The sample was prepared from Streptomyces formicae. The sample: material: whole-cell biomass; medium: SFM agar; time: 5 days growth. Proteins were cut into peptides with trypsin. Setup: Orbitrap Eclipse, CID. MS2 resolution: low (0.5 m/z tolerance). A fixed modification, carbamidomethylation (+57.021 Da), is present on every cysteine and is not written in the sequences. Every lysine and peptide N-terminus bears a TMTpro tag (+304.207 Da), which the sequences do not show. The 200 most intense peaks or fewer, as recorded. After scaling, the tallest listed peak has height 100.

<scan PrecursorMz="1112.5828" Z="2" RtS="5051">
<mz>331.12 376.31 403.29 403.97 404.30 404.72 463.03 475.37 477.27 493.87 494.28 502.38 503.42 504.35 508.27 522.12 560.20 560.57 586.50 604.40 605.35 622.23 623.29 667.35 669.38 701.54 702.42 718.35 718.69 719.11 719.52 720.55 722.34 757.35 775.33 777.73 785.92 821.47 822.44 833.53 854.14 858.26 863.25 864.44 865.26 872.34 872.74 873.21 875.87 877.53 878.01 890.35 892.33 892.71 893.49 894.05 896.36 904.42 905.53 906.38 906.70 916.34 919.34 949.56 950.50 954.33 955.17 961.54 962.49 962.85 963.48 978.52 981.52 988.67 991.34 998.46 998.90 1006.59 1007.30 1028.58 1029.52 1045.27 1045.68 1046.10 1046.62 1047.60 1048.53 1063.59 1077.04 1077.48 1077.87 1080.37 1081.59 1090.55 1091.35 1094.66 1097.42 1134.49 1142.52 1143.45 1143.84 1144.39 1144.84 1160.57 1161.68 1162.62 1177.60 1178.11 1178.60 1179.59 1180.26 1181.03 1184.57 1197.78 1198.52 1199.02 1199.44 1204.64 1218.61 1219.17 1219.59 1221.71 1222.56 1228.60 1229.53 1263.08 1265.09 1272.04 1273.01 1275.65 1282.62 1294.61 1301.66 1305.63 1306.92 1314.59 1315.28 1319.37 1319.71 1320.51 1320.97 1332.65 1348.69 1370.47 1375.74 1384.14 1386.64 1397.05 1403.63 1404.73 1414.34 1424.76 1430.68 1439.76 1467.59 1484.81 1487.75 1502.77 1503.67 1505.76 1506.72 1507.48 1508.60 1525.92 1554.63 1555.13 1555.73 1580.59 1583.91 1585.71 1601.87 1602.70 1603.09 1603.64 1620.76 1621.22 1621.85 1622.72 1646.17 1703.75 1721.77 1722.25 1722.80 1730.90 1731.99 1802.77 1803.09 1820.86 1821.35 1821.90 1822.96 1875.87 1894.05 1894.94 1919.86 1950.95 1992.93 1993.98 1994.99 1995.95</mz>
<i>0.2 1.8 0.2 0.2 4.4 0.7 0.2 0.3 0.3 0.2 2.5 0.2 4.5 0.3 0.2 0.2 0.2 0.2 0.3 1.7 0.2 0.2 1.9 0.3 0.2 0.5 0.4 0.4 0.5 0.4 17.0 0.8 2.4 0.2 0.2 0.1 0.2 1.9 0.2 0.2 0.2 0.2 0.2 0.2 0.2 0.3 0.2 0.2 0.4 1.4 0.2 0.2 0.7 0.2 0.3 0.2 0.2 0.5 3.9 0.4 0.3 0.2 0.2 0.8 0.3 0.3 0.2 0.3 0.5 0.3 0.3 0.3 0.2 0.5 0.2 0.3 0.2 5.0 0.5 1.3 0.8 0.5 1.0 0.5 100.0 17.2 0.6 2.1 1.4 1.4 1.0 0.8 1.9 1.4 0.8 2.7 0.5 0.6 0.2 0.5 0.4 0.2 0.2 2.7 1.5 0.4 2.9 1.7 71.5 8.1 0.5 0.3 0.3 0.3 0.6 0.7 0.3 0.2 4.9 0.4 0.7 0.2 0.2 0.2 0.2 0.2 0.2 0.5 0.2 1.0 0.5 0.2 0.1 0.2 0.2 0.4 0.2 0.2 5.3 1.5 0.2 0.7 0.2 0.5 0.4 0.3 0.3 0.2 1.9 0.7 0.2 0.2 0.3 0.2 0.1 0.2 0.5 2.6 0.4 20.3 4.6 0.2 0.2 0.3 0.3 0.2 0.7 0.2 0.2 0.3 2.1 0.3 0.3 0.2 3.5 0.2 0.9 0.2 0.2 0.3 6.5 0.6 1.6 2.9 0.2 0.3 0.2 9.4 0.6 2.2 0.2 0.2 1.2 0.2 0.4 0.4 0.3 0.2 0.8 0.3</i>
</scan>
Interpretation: VVTDWTGDPGAVVEYGVR
Posterior probability: 99%
Modifications: only the fixed ones
Formula: C94[13C]7H155N23[15N]2O31
Calculated monoisotopic mass: 2223.1496 Da
Mass error: +0.6 ppm
Matched intensity: 79%
Taxon: Streptomyces formicae
Neutral mass: 2223.151 Da
Order not fixed by the main ion series: P9-V12, Y15-R18
Fragment annotation:
ion	m/z
y4	494.28
y6	722.34
y10	1046.62
y12	1218.61
y13	1319.71
y14	1505.76
y15	1620.76
y16	1721.77
y17	1820.86
b1	404.30
b2	503.42
b4	719.52
b5	905.53
b6	1006.59
b7	1063.59
b8	1178.60
b12	1502.77
b13	1601.87
b14	1730.90
b8-H2O	1160.57
b2 13C	504.35
b4 13C	720.55
b5 13C	906.38
y10 13C	1047.60
b8-H2O 13C	1161.68
b8 13C	1179.59
b12 13C	1503.67
y14 13C	1506.72
b13 13C	1602.70
b14 13C	1731.99